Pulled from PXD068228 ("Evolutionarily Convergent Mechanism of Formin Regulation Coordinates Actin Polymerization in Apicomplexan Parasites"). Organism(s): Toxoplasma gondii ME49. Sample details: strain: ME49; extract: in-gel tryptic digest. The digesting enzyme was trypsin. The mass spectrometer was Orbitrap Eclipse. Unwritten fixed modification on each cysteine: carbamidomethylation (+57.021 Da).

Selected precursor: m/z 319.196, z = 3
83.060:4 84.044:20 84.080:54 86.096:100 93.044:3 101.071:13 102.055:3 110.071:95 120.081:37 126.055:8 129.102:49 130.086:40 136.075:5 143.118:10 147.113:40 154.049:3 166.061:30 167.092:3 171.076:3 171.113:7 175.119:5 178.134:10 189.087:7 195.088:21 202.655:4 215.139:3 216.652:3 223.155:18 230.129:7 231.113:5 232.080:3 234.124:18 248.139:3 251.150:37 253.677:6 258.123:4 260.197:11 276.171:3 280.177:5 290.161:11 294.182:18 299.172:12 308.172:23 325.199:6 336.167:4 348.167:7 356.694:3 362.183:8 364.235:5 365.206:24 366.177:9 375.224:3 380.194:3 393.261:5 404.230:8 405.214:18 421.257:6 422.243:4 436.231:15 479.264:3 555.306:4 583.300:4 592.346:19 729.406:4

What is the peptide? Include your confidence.
1. LIHGIQFK | almost certain

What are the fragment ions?
86.096 is imm(L/I), 110.071 is imm(H), 84.080 is imm(K-NH3), 129.102 is y1-H2O, 130.086 is y1-NH3, 147.113 is y1, 251.150 is internal IH, 120.081 is imm(F), 365.206 is y6^2, 308.172 is internal IHG, 195.088 is internal HG, 84.044 is imm(Q-NH3), 592.346 is y5, 405.214 is y3-NH3, 294.182 is y2, 223.155 is internal IH-CO, 436.231 is internal HGIQ, 101.071 is imm(Q), 299.172 is internal GIQ, 143.118 is internal GI-CO, 404.230 is y3-H2O, 171.113 is internal GI, 421.257 is b4, 393.261 is a4, 364.235 is b3, 729.406 is y6, 422.243 is y3, 276.171 is y2-H2O, 356.694 is y6-NH3^2, 167.092 is internal HG-CO

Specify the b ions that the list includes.
b3 and b4.

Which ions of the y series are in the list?
y1, y2, y3, y5 and y6.

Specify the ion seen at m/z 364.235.
m/z 364.235, ion b3, the first 3 residues (LIH), charge 1+.

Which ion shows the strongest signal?
For m/z 86.096, the assignment is imm(L/I): the immonium ion of leucine or isoleucine.